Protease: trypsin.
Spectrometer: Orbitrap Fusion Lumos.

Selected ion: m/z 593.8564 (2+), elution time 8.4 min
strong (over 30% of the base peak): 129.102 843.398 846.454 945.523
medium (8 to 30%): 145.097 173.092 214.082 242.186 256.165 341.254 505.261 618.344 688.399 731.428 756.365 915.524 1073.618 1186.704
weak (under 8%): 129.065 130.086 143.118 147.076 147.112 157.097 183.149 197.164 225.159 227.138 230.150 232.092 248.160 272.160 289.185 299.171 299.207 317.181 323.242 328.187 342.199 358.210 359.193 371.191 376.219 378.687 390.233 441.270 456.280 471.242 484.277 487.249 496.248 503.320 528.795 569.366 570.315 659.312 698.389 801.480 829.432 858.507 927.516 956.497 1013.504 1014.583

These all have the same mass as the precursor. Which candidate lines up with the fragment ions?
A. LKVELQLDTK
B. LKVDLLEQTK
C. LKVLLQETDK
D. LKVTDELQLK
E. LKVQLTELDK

B, i.e. LKVDLLEQTK. b and y ions matched to peaks: 7 for A, 13 for B, 6 for C, 7 for D and 6 for E.

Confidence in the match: 99%
Annotated peaks: y1-H2O at 129.102; y1-NH3 at 130.086; y1 at 147.112; b2-NH3 at 225.159; y2-H2O at 230.150; b2 at 242.186; y2 at 248.160; b3-H2O at 323.242; int. VDL at 328.187; b3 at 341.254; int. DLL at 342.199; y3-H2O at 358.210; y3-NH3 at 359.193; int. LEQ at 371.191; y3 at 376.219; int. VDLL at 441.270; b4 at 456.280; int. DLLE at 471.242; int. LLEQ at 484.277; y4-H2O at 487.249; y4 at 505.261; y9-NH3 2+ at 528.795; b5 at 569.366; y5 at 618.344; y6 at 731.428; y7-NH3 at 829.432; y7 at 846.454; y8-H2O at 927.516; y8 at 945.523; y9 at 1073.618; parent at 1186.704
Likely interfering peptide: SSGISPYFSSR, 2+, precursor 594.29. Ions: b3 at 232.092; y4 at 496.248; y5 at 659.312; y6 at 756.365; y7 at 843.398; y9 at 1013.504